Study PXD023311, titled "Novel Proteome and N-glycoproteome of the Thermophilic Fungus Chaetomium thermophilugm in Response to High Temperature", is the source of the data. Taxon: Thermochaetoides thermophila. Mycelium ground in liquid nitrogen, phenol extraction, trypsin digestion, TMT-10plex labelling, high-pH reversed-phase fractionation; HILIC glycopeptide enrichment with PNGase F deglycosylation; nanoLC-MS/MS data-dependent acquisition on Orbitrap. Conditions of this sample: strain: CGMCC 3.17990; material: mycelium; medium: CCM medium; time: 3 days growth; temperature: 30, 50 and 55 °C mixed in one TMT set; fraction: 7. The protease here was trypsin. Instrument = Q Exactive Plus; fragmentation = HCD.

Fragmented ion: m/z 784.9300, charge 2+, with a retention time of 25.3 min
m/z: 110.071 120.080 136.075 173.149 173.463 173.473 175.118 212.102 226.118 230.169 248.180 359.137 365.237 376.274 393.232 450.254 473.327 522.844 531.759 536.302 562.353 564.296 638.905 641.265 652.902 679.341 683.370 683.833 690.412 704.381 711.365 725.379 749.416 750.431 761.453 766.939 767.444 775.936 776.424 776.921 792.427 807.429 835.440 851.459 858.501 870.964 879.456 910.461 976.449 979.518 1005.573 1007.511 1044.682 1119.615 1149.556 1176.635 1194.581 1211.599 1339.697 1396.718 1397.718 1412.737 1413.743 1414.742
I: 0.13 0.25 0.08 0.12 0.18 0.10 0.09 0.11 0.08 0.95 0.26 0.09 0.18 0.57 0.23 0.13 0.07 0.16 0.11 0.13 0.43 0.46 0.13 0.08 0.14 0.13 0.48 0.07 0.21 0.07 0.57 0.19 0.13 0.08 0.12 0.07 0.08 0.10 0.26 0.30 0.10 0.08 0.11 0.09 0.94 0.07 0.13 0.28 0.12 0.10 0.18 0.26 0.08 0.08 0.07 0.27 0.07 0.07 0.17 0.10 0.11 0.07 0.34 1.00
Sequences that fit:
* [+229.1629]-YGNFPAQWK[+229.1629] [firm]
Cleavages seen: 8 of 8
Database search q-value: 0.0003
Source protein: Putative cytoplasm protein (CTHT_0055190, G0SBY0)
Residues: 83-91
Species: Chaetomium thermophilum
Measured neutral mass: 1567.845 Da
Labelled peaks: Imm-F = 120.080, Imm-Y = 136.075, whole tag = 230.169, a1+ = 365.237, y1+ = 376.274, b1+ = 393.232, b2+ = 450.254, a3+ = 536.302, y2+ = 562.353, b3+ = 564.296, a4+ = 683.370, y3+ = 690.412, b4+ = 711.365, y4+ = 761.453, parent-NH3++ = 776.424, parent-NH3++ isotope = 776.921, a6+ = 851.459, y5+ = 858.501, b6+ = 879.456, a7+ = 979.518, y6+ = 1005.573, b7+ = 1007.511, y7+ = 1119.615, y8+ = 1176.635